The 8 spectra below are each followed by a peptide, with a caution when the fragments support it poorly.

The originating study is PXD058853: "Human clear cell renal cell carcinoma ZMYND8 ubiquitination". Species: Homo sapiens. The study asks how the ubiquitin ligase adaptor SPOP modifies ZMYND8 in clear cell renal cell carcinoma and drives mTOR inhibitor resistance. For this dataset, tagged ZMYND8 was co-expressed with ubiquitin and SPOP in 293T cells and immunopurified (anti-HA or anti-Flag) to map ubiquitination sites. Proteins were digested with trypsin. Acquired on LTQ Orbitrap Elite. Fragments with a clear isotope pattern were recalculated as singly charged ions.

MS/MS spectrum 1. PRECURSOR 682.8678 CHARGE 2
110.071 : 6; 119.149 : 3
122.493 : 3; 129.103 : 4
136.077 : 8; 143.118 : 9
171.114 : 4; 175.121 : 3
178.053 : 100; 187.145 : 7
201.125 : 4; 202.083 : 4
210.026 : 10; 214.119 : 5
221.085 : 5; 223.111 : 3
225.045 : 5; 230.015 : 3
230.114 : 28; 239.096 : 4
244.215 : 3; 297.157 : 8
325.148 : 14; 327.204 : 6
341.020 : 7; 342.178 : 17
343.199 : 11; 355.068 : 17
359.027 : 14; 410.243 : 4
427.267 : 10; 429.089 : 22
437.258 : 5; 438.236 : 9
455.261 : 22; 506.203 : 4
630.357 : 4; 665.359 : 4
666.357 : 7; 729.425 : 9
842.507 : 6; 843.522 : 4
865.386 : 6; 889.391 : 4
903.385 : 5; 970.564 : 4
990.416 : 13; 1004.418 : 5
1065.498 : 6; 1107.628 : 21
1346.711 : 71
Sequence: QEHQIVLVEGGR (confidence 90%)
Calculated monoisotopic mass: 1363.7208 Da | Error: +0.2 ppm | From protein: Small ribosomal subunit protein uS12m (MRPS12, O15235) | Protein's organism: Homo sapiens | Termini: one end was not made by the enzyme
Fragment assignments:
110.071 : 6 "immonium H"; 119.149 : 3 "none"
122.493 : 3 "none"; 129.103 : 4 "none"
136.077 : 8 "none"; 143.118 : 9 "none"
171.114 : 4 "none"; 175.121 : 3 "y1"
178.053 : 100 "none"; 187.145 : 7 "none"
201.125 : 4 "none"; 202.083 : 4 "none"
210.026 : 10 "none"; 214.119 : 5 "none"
221.085 : 5 "none"; 223.111 : 3 "none"
225.045 : 5 "none"; 230.015 : 3 "none"
230.114 : 28 "a2"; 239.096 : 4 "none"
244.215 : 3 "none"; 297.157 : 8 "none"
325.148 : 14 "none"; 327.204 : 6 "none"
341.020 : 7 "none"; 342.178 : 17 "none"
343.199 : 11 "none"; 355.068 : 17 "none"
359.027 : 14 "none"; 410.243 : 4 "none"
427.267 : 10 "none"; 429.089 : 22 "none"
437.258 : 5 "none"; 438.236 : 9 "none"
455.261 : 22 "none"; 506.203 : 4 "b4-NH3"
630.357 : 4 "y6"; 665.359 : 4 "none"
666.357 : 7 "none"; 729.425 : 9 "y7"
842.507 : 6 "y8"; 843.522 : 4 "none"
865.386 : 6 "none"; 889.391 : 4 "none"
903.385 : 5 "none"; 970.564 : 4 "y9"
990.416 : 13 "none"; 1004.418 : 5 "none"
1065.498 : 6 "none"; 1107.628 : 21 "y10"
1346.711 : 71 "none"

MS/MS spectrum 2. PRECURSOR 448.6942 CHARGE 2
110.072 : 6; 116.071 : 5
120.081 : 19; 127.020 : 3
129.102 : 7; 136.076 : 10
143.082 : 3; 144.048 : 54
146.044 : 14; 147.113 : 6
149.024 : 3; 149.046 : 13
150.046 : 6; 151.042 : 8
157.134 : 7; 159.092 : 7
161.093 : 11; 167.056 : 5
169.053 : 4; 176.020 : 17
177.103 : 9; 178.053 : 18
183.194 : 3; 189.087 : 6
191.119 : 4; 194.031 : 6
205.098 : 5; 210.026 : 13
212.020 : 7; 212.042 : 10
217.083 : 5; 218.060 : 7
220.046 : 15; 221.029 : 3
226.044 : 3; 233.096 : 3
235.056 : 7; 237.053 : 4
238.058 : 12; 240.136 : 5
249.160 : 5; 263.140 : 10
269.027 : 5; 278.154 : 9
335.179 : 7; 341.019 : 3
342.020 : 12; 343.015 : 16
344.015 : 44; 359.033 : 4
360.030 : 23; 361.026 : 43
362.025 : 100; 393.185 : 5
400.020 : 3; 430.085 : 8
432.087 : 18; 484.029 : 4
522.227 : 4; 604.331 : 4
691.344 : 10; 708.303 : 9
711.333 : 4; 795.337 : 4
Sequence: TSWEDMK (confidence 90%)
Calculated monoisotopic mass: 895.3746 Da | Error: -0.8 ppm | From protein: Zinc finger CCHC domain-containing protein 9 (ZCCHC9, Q8N567) | Protein's organism: Homo sapiens | Termini: one end was not made by the enzyme
Fragment assignments:
110.072 : 6 "none"; 116.071 : 5 "none"
120.081 : 19 "none"; 127.020 : 3 "none"
129.102 : 7 "y1-H2O"; 136.076 : 10 "none"
143.082 : 3 "none"; 144.048 : 54 "none"
146.044 : 14 "none"; 147.113 : 6 "y1"
149.024 : 3 "none"; 149.046 : 13 "none"
150.046 : 6 "none"; 151.042 : 8 "none"
157.134 : 7 "none"; 159.092 : 7 "immonium W"
161.093 : 11 "a2"; 167.056 : 5 "none"
169.053 : 4 "none"; 176.020 : 17 "none"
177.103 : 9 "none"; 178.053 : 18 "none"
183.194 : 3 "none"; 189.087 : 6 "b2"
191.119 : 4 "none"; 194.031 : 6 "none"
205.098 : 5 "none"; 210.026 : 13 "none"
212.020 : 7 "none"; 212.042 : 10 "none"
217.083 : 5 "none"; 218.060 : 7 "none"
220.046 : 15 "none"; 221.029 : 3 "none"
226.044 : 3 "none"; 233.096 : 3 "none"
235.056 : 7 "none"; 237.053 : 4 "none"
238.058 : 12 "none"; 240.136 : 5 "none"
249.160 : 5 "none"; 263.140 : 10 "none"
269.027 : 5 "none"; 278.154 : 9 "y2"
335.179 : 7 "none"; 341.019 : 3 "none"
342.020 : 12 "none"; 343.015 : 16 "none"
344.015 : 44 "none"; 359.033 : 4 "none"
360.030 : 23 "none"; 361.026 : 43 "none"
362.025 : 100 "none"; 393.185 : 5 "y3"
400.020 : 3 "none"; 430.085 : 8 "none"
432.087 : 18 "none"; 484.029 : 4 "none"
522.227 : 4 "y4"; 604.331 : 4 "none"
691.344 : 10 "none"; 708.303 : 9 "y5"
711.333 : 4 "none"; 795.337 : 4 "y6"

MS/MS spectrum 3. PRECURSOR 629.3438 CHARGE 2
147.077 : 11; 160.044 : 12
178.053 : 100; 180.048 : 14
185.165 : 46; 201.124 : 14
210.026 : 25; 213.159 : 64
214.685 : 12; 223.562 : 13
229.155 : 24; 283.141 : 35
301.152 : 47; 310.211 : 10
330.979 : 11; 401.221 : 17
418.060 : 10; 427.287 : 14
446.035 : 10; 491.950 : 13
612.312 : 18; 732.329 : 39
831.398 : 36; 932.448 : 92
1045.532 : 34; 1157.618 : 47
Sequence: VLITVEDAQNR (confidence 90%)
Calculated monoisotopic mass: 1256.6725 Da | Error: +0.5 ppm | From protein: KH domain-containing RNA-binding protein QKI (QKI, Q96PU8) | Protein's organism: Homo sapiens | Termini: one end was not made by the enzyme
Fragment assignments:
147.077 : 11 "none"; 160.044 : 12 "none"
178.053 : 100 "none"; 180.048 : 14 "none"
185.165 : 46 "a2"; 201.124 : 14 "int TV"
210.026 : 25 "none"; 213.159 : 64 "b2"
214.685 : 12 "none"; 223.562 : 13 "none"
229.155 : 24 "none"; 283.141 : 35 "none"
301.152 : 47 "none"; 310.211 : 10 "none"
330.979 : 11 "none"; 401.221 : 17 "none"
418.060 : 10 "none"; 427.287 : 14 "b4"
446.035 : 10 "none"; 491.950 : 13 "none"
612.312 : 18 "none"; 732.329 : 39 "y6"
831.398 : 36 "y7"; 932.448 : 92 "y8"
1045.532 : 34 "y9"; 1157.618 : 47 "none"

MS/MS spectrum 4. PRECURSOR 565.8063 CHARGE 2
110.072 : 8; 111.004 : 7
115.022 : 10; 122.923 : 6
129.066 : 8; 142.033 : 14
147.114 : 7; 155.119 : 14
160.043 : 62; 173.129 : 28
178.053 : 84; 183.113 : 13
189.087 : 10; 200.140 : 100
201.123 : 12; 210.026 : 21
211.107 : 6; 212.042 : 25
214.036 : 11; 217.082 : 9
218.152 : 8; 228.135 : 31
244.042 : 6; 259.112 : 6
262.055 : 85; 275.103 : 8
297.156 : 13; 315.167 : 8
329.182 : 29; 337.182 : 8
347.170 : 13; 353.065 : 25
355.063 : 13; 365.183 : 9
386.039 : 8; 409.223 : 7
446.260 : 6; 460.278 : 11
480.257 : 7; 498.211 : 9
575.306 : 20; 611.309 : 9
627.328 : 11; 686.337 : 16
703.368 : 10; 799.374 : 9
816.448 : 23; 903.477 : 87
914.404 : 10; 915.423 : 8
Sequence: NLSLQN[+0.9840]EIAK (confidence 99%)
Calculated monoisotopic mass: 1129.5979 Da | Error: +0.1 ppm | From protein: Plakophilin-2 (PKP2, Q99959) | Protein's organism: Homo sapiens
Fragment assignments:
110.072 : 8 "none"; 111.004 : 7 "none"
115.022 : 10 "none"; 122.923 : 6 "none"
129.066 : 8 "none"; 142.033 : 14 "none"
147.114 : 7 "y1"; 155.119 : 14 "none"
160.043 : 62 "none"; 173.129 : 28 "none"
178.053 : 84 "none"; 183.113 : 13 "none"
189.087 : 10 "none"; 200.140 : 100 "a2"
201.123 : 12 "y2-NH3"; 210.026 : 21 "none"
211.107 : 6 "b2-NH3"; 212.042 : 25 "none"
214.036 : 11 "none"; 217.082 : 9 "none"
218.152 : 8 "y2"; 228.135 : 31 "b2"
244.042 : 6 "none"; 259.112 : 6 "none"
262.055 : 85 "none"; 275.103 : 8 "none"
297.156 : 13 "b3-H2O"; 315.167 : 8 "b3"
329.182 : 29 "int SLQ"; 337.182 : 8 "none"
347.170 : 13 "none"; 353.065 : 25 "none"
355.063 : 13 "none"; 365.183 : 9 "none"
386.039 : 8 "none"; 409.223 : 7 "none"
446.260 : 6 "none"; 460.278 : 11 "y4"
480.257 : 7 "none"; 498.211 : 9 "none"
575.306 : 20 "y5"; 611.309 : 9 "none"
627.328 : 11 "none"; 686.337 : 16 "y6-NH3"
703.368 : 10 "y6"; 799.374 : 9 "none"
816.448 : 23 "y7"; 903.477 : 87 "y8"
914.404 : 10 "none"; 915.423 : 8 "none"

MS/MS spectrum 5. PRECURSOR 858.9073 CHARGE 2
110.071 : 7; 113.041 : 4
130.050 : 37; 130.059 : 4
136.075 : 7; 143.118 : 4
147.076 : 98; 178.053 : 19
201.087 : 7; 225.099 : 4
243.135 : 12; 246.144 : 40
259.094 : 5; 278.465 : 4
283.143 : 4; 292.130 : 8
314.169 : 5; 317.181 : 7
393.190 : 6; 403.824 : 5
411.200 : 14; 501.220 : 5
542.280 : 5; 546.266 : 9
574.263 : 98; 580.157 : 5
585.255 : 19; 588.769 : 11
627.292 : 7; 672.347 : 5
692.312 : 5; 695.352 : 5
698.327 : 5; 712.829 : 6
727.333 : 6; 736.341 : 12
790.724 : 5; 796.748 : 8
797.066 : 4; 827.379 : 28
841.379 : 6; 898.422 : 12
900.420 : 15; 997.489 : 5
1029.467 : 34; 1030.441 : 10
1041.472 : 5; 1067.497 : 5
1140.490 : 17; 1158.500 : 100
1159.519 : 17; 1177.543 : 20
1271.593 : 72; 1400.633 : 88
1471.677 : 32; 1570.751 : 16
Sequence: HSSVYPTQEELEAVQ (confidence 99%)
Calculated monoisotopic mass: 1715.8002 Da | Error: -0.1 ppm | From protein: Interleukin enhancer-binding factor 3 (ILF3, Q12906) | Protein's organism: Homo sapiens | Termini: one end was not made by the enzyme
Fragment assignments:
110.071 : 7 "immonium H"; 113.041 : 4 "none"
130.050 : 37 "y1-NH3"; 130.059 : 4 "none"
136.075 : 7 "immonium Y"; 143.118 : 4 "none"
147.076 : 98 "y1"; 178.053 : 19 "none"
201.087 : 7 "int EA"; 225.099 : 4 "b2"
243.135 : 12 "int EL"; 246.144 : 40 "y2"
259.094 : 5 "int EE"; 278.465 : 4 "none"
283.143 : 4 "none"; 292.130 : 8 "none"
314.169 : 5 "int LEA"; 317.181 : 7 "y3"
393.190 : 6 "b4-H2O"; 403.824 : 5 "none"
411.200 : 14 "b4"; 501.220 : 5 "int EELE"
542.280 : 5 "y5-NH3"; 546.266 : 9 "a5"
574.263 : 98 "b5"; 580.157 : 5 "none"
585.255 : 19 "int PTQEE"; 588.769 : 11 "none"
627.292 : 7 "b11-H2O^2"; 672.347 : 5 "none"
692.312 : 5 "b12-NH3^2"; 695.352 : 5 "none"
698.327 : 5 "none"; 712.829 : 6 "none"
727.333 : 6 "b13-H2O^2"; 736.341 : 12 "b13^2"
790.724 : 5 "none"; 796.748 : 8 "none"
797.066 : 4 "none"; 827.379 : 28 "none"
841.379 : 6 "none"; 898.422 : 12 "none"
900.420 : 15 "b8"; 997.489 : 5 "none"
1029.467 : 34 "b9"; 1030.441 : 10 "none"
1041.472 : 5 "none"; 1067.497 : 5 "none"
1140.490 : 17 "b10-H2O"; 1158.500 : 100 "b10"
1159.519 : 17 "none"; 1177.543 : 20 "none"
1271.593 : 72 "b11"; 1400.633 : 88 "b12"
1471.677 : 32 "b13"; 1570.751 : 16 "b14"

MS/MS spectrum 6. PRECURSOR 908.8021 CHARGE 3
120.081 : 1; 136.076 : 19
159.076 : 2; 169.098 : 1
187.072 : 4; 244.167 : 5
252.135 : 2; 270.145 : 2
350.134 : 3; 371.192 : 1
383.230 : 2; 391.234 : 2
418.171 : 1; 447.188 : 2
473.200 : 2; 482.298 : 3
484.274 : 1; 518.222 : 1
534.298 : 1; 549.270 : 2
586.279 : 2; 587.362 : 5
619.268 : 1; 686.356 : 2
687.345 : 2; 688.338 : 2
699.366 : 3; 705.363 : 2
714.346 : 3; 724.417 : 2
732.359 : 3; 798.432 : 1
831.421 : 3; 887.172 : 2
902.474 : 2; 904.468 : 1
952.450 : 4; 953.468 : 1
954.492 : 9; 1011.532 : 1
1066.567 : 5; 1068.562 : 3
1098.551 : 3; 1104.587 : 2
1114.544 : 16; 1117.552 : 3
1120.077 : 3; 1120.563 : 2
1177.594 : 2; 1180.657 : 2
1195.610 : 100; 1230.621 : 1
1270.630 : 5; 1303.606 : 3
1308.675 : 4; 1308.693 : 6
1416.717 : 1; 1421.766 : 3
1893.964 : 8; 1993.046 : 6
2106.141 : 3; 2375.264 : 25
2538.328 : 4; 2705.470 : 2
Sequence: GEYPATLVSQGAEIIPSGTEHPVFPK (confidence 99%)
Calculated monoisotopic mass: 2723.3806 Da | Error: +1.4 ppm | From protein: FMR1-interacting protein NUFIP2 (NUFIP2, Q7Z417) | Protein's organism: Homo sapiens | Termini: one end was not made by the enzyme
Fragment assignments:
120.081 : 1 "immonium F"; 136.076 : 19 "immonium Y"
159.076 : 2 "a2"; 169.098 : 1 "int PA"
187.072 : 4 "b2"; 244.167 : 5 "y2"
252.135 : 2 "int PAT-H2O"; 270.145 : 2 "int PAT"
350.134 : 3 "b3"; 371.192 : 1 "int GAEI"
383.230 : 2 "int PATL"; 391.234 : 2 "y3"
418.171 : 1 "none"; 447.188 : 2 "b4"
473.200 : 2 "none"; 482.298 : 3 "int PATLV"
484.274 : 1 "none"; 518.222 : 1 "b5"
534.298 : 1 "none"; 549.270 : 2 "none"
586.279 : 2 "none"; 587.362 : 5 "y5"
619.268 : 1 "b6"; 686.356 : 2 "none"
687.345 : 2 "none"; 688.338 : 2 "none"
699.366 : 3 "none"; 705.363 : 2 "none"
714.346 : 3 "b7-H2O"; 724.417 : 2 "y6"
732.359 : 3 "b7"; 798.432 : 1 "none"
831.421 : 3 "b8"; 887.172 : 2 "none"
902.474 : 2 "none"; 904.468 : 1 "none"
952.450 : 4 "none"; 953.468 : 1 "none"
954.492 : 9 "y8"; 1011.532 : 1 "y9"
1066.567 : 5 "none"; 1068.562 : 3 "none"
1098.551 : 3 "y10"; 1104.587 : 2 "none"
1114.544 : 16 "none"; 1117.552 : 3 "none"
1120.077 : 3 "none"; 1120.563 : 2 "none"
1177.594 : 2 "y11-H2O"; 1180.657 : 2 "none"
1195.610 : 100 "y11"; 1230.621 : 1 "none"
1270.630 : 5 "none"; 1303.606 : 3 "b13"
1308.675 : 4 "none"; 1308.693 : 6 "y12"
1416.717 : 1 "b14"; 1421.766 : 3 "y13"
1893.964 : 8 "y18"; 1993.046 : 6 "y19"
2106.141 : 3 "y20"; 2375.264 : 25 "y23"
2538.328 : 4 "y24"; 2705.470 : 2 "none"

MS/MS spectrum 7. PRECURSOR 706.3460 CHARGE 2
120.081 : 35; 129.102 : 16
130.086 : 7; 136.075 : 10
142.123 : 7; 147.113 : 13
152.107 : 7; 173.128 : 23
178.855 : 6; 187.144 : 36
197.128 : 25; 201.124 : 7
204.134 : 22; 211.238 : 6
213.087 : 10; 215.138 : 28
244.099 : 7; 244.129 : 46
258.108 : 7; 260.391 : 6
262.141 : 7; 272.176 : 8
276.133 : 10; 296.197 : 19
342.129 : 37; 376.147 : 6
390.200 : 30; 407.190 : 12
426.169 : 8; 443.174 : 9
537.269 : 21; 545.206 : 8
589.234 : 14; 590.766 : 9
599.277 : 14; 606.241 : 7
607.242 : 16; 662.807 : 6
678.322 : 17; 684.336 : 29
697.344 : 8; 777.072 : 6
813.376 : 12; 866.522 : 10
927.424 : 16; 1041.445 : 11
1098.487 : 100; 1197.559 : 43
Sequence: LTVGNNEFFGEGK (confidence 99%)
Calculated monoisotopic mass: 1410.6779 Da | Error: -0.4 ppm | From protein: Double-stranded RNA-binding protein Staufen homolog 2 (STAU2, Q9NUL3) | Protein's organism: Homo sapiens | Termini: one end was not made by the enzyme
Fragment assignments:
120.081 : 35 "immonium F"; 129.102 : 16 "y1-H2O"
130.086 : 7 "y1-NH3"; 136.075 : 10 "none"
142.123 : 7 "none"; 147.113 : 13 "y1"
152.107 : 7 "none"; 173.128 : 23 "int TV-CO"
178.855 : 6 "none"; 187.144 : 36 "a2"
197.128 : 25 "b2-H2O"; 201.124 : 7 "int TV"
204.134 : 22 "y2"; 211.238 : 6 "none"
213.087 : 10 "none"; 215.138 : 28 "b2"
244.099 : 7 "none"; 244.129 : 46 "none"
258.108 : 7 "none"; 260.391 : 6 "none"
262.141 : 7 "none"; 272.176 : 8 "none"
276.133 : 10 "none"; 296.197 : 19 "b3-H2O"
342.129 : 37 "none"; 376.147 : 6 "none"
390.200 : 30 "y4"; 407.190 : 12 "y7^2"
426.169 : 8 "none"; 443.174 : 9 "none"
537.269 : 21 "y5"; 545.206 : 8 "none"
589.234 : 14 "none"; 590.766 : 9 "y11-NH3^2"
599.277 : 14 "y11^2"; 606.241 : 7 "none"
607.242 : 16 "none"; 662.807 : 6 "none"
678.322 : 17 "none"; 684.336 : 29 "y6"
697.344 : 8 "precursor-H2O^2"; 777.072 : 6 "none"
813.376 : 12 "y7"; 866.522 : 10 "none"
927.424 : 16 "y8"; 1041.445 : 11 "none"
1098.487 : 100 "y10"; 1197.559 : 43 "y11"

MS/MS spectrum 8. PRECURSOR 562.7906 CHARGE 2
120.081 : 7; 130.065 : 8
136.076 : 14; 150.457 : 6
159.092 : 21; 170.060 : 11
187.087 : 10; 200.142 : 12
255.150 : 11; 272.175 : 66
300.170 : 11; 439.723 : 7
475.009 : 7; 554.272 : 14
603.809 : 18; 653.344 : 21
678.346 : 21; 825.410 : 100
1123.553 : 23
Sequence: WIFSSELSR (confidence 75%)
Fragment assignments:
120.081 : 7 "immonium F"; 130.065 : 8 "none"
136.076 : 14 "none"; 150.457 : 6 "none"
159.092 : 21 "immonium W"; 170.060 : 11 "none"
187.087 : 10 "none"; 200.142 : 12 "none"
255.150 : 11 "none"; 272.175 : 66 "a2"
300.170 : 11 "b2"; 439.723 : 7 "none"
475.009 : 7 "none"; 554.272 : 14 "precursor-NH3^2"
603.809 : 18 "none"; 653.344 : 21 "none"
678.346 : 21 "y6"; 825.410 : 100 "y7"
1123.553 : 23 "none"